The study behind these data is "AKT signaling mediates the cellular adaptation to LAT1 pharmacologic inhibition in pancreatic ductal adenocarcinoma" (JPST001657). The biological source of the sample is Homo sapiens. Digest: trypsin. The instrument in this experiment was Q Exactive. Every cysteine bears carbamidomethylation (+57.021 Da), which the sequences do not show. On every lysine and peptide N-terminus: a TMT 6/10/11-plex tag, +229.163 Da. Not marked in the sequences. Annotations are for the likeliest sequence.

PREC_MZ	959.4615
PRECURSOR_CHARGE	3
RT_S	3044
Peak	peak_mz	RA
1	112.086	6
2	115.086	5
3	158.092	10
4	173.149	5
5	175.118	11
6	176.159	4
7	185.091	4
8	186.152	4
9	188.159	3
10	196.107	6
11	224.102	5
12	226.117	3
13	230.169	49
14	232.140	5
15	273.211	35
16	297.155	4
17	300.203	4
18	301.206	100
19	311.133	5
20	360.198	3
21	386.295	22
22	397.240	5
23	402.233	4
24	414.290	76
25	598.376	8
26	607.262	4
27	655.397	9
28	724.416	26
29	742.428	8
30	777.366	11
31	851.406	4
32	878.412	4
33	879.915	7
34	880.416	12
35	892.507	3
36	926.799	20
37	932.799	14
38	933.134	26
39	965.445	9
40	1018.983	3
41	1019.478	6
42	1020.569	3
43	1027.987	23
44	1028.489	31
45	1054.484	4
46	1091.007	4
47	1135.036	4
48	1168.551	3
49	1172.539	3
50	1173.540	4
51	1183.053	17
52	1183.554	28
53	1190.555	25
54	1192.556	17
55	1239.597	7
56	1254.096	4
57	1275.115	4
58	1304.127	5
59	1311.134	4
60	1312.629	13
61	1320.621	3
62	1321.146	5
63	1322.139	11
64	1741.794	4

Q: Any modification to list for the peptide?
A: Yes. Modification entry: phosphorylation on S6.

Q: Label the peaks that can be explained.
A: 175.118 y1 +R, 232.140 y2 +G, 360.198 y3 +Q, 607.262 y5 +SC, 777.366 y7 +GL, 878.412 y8 +T, 965.445 y9 +S, 1190.555 y11 +PQ, 851.406 y16++, 879.915 y17++ +G, 1027.987 y20++ +PAQ, 301.206 b1 +A, 414.290 b2 +L, 598.376 b4 +PS, 655.397 b5 +G, 158.092 y1-NH3, 1172.539 y11-H2O, 1741.794 y17-NH3, 1018.983 y20-H2O++, 1019.478 y20-NH3++, 1091.007 y22-H3PO4++, 1183.053 y24-H3PO4++, 1239.597 y25-H3PO4++, 724.416 b6-H3PO4, 892.507 b8-H3PO4, 1020.569 b9-H3PO4, 273.211 a1, 386.295 a2, 926.799 prec-H3PO4+++, 185.091 int. PS, 226.117 int. PQ, 297.155 int. PAQ, 112.086 R-NH3 immonium, 230.169 tag ion, 880.416 y17++ 13C, 1028.489 y20++ 13C, 1173.540 y11-H2O 13C, 1183.554 y24-H3PO4++ 13C

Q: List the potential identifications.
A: ALPSGS(+79.97)PAQGPSGNRPQSTGLSCQGR
Estimated confidence: firm, 99%
Competing matches: none

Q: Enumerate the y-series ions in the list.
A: y1, y2, y3, y5, y7, y8, y9, y11, y16, y17 and y20.

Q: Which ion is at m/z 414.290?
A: m/z 414.290: b2, the first 2 residues (AL), charge 1+.

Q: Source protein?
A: PHD and RING finger domain-containing protein 1 (PHRF1, Q9P1Y6), residues 563 to 588.

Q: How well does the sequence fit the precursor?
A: The m/z calculates to 959.4606, so the error is +1.0 ppm.